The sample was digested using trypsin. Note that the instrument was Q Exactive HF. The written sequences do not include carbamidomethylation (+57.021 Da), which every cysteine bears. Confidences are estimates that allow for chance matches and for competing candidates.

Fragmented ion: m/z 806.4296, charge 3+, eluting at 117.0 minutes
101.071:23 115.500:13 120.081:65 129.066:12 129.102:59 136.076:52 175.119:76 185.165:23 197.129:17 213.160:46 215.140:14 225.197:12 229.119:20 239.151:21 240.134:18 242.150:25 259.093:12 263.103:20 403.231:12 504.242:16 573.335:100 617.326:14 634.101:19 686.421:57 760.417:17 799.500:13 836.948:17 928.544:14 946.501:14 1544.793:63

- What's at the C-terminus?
  R, arginine.

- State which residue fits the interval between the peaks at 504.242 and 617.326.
  A gap of 113.084 fits leucine or isoleucine (L/I), residue mass 113.084.

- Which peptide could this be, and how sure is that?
  GALDFIQKPFNEEELLGLVER
Estimated probability: 0.99

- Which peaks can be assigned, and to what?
  a2 101.071, imm. F 120.081, b2 129.066, y1 175.119, internal-LV-CO 185.165, internal-LV 213.160, internal-LD 229.119, b3 242.150, internal-EE 259.093, internal-DF 263.103, y3 403.231, b5 504.242, y5 573.335, b6 617.326, y6 686.421, y7 799.500, y14²⁺ 836.948, y8 928.544, y13 1544.793